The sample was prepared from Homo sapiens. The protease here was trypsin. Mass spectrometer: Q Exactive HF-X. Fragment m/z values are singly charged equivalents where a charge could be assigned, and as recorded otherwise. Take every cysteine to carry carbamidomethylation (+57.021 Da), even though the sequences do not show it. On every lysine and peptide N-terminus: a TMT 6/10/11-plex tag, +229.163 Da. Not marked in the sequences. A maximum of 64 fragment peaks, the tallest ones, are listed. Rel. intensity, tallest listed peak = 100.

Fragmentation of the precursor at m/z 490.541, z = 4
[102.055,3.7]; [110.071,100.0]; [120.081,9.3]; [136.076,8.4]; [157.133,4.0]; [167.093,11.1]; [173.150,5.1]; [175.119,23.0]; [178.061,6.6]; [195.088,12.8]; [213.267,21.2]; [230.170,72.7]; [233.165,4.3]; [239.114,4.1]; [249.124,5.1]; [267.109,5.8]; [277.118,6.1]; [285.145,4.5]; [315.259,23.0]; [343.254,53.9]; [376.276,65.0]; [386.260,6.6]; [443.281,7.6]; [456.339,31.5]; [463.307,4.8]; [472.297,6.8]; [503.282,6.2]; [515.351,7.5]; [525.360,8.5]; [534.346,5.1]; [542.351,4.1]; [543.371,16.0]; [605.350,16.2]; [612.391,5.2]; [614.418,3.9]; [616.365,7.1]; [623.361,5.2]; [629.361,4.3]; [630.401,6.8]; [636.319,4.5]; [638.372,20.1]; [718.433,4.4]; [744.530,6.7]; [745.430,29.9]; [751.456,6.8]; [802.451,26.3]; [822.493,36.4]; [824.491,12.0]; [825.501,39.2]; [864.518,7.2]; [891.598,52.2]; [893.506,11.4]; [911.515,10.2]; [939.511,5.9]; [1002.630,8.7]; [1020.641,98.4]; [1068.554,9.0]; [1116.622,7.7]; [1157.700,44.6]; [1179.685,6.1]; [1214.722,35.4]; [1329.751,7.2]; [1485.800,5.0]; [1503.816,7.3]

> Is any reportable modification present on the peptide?
Modifications to report: none.

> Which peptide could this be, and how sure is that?
LISSDGHEFIVKR [secure]

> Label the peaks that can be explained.
175.119  y1
744.530  y4
891.598  y5
1020.641  y6
1157.700  y7
1214.722  y8
1329.751  y9
1503.816  y11
343.254  b1
456.339  b2
543.371  b3
630.401  b4
745.430  b5
802.451  b6
939.511  b7
1068.554  b8
515.351  y2-NH3
614.418  y3-NH3
1002.630  y6-H2O
1485.800  y11-H2O
525.360  b3-H2O
612.391  b4-H2O
315.259  a1
911.515  a7
167.093  GH-CO internal
195.088  GH internal
239.114  HE-CO internal
249.124  EF-CO internal
267.109  HE internal
277.118  EF internal
102.055  imm E
110.071  imm H
120.081  imm F
230.170  cleaved tag

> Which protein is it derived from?
Elongin-C (ELOC, Q15369), residues 21 to 33.

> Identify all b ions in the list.
b1, b2, b3, b4, b5, b6, b7 and b8.